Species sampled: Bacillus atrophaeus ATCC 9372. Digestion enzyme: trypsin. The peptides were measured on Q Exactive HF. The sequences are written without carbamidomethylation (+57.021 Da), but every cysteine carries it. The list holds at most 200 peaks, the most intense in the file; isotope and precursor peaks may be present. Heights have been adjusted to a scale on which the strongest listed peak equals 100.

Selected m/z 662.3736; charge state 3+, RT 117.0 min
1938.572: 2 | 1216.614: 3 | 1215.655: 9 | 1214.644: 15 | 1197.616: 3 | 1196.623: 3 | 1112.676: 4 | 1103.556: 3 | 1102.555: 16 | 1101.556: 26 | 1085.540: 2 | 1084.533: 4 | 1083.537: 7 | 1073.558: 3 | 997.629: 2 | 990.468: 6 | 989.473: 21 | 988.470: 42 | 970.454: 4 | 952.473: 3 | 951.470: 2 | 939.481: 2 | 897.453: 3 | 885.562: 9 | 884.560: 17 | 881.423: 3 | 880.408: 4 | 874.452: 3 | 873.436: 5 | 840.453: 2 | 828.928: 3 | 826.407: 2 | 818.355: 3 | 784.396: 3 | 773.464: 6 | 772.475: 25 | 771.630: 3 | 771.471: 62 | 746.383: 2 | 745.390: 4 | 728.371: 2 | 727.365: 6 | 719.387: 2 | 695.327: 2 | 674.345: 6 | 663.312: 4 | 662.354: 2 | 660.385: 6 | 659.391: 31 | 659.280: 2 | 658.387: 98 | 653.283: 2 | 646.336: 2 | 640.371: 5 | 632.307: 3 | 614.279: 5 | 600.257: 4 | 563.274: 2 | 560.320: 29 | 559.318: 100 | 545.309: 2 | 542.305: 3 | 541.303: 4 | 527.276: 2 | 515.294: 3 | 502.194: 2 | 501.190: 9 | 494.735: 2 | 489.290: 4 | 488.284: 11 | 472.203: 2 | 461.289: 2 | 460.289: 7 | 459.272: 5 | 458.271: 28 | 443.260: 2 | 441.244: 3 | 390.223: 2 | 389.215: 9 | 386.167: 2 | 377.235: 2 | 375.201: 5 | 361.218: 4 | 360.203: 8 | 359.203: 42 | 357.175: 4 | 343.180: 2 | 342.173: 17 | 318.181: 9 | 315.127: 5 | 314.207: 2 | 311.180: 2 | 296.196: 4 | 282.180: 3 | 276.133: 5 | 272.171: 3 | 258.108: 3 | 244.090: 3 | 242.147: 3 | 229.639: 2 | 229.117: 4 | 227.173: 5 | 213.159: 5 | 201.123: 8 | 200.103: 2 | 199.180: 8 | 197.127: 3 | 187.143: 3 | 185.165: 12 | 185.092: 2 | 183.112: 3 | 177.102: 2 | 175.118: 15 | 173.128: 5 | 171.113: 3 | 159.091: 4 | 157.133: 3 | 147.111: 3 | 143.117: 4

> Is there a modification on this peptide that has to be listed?
No.

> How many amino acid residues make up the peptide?
Its length is 19 residues.

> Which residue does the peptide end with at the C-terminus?
Arginine, i.e. R.

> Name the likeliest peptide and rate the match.
LGFAVGEAQDLLIVTVPSR (0.99)

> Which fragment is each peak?
a2 143.117, b2 171.113, internal VT-CO 173.128, y1 175.118, internal VT-H2O 183.112, internal PS 185.092, internal IV-CO 185.165, internal VP 197.127, internal LL-CO 199.180, internal AQ 200.103, internal VT 201.123, internal IV 213.159, internal LL 227.173, internal DL 229.117, y4^2 229.639, internal QD 244.090, internal GEA 258.108, internal GFA 276.133, internal IVT-H2O 296.196, internal IVT 314.207, internal AQD 315.127, b3 318.181, y3-NH3 342.173, y3-NH3 M+1 343.180, internal QDL 357.175, y3 359.203, y3 M+1 360.203, internal GFAV 375.201, y7-H2O^2 377.235, internal GEAQ 386.167, b4 389.215, y4-NH3 441.244, y4 458.271, y4 M+1 459.272, a5 460.289, a5 M+1 461.289, b5 488.284, b5 M+1 489.290, y5-H2O 541.303, b6 545.309, y5 559.318, y5 M+1 560.320, y6-H2O 640.371, y6 658.387, y6 M+1 659.391, b7 674.345, b8 745.390, y7 771.471, y7 M+1 772.475, b9 873.436, y8 884.560, y8 M+1 885.562, b10-H2O 970.454, b10 988.470, b10 M+1 989.473, b10 M+2 990.468, y9 997.629, a11 1073.558, b11-H2O 1083.537, b11-H2O M+1 1084.533, b11-H2O M+2 1085.540, b11 1101.556, b11 M+1 1102.555, b11 M+2 1103.556, y10 1112.676, b12-H2O 1196.623, b12-NH3 1197.616, b12 1214.644, b12 M+1 1215.655